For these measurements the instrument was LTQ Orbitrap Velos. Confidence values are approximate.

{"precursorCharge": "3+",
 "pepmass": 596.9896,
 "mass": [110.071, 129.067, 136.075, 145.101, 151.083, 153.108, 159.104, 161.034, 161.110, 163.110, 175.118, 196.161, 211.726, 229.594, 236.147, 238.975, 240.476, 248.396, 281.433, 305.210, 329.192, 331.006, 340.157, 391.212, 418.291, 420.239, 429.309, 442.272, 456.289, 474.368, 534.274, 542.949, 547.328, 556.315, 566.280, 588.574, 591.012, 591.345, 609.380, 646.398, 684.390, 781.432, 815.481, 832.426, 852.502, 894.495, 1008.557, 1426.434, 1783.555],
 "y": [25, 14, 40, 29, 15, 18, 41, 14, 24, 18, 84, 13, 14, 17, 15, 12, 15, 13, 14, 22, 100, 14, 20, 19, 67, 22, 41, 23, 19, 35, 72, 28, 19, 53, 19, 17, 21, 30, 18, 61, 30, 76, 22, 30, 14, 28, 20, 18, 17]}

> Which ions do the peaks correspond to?
175.118 y1 +R
329.192 y3 +PG
442.272 y4 +I
556.315 y5 +N
684.390 y6 +Q
781.432 y7 +P
391.212 y7^2+
418.291 b1 +[iTRAQ8plex]-I
646.398 b3 +ID
894.495 b5 +TM[Oxidation]
1008.557 b6 +N
340.157 int. NPQ
305.210 cleaved tag

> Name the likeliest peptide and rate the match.
1. [iTRAQ8plex]-IIDTM[Oxidation]NPQNIPGR	99%

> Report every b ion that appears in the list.
b1, b3, b5 and b6.

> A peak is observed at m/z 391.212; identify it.
Assignment for m/z 391.212: y7^2+, i.e. the last 7 residues (PQNIPGR), charge 2+.

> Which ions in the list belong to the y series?
y1, y3, y4, y5, y6 and y7.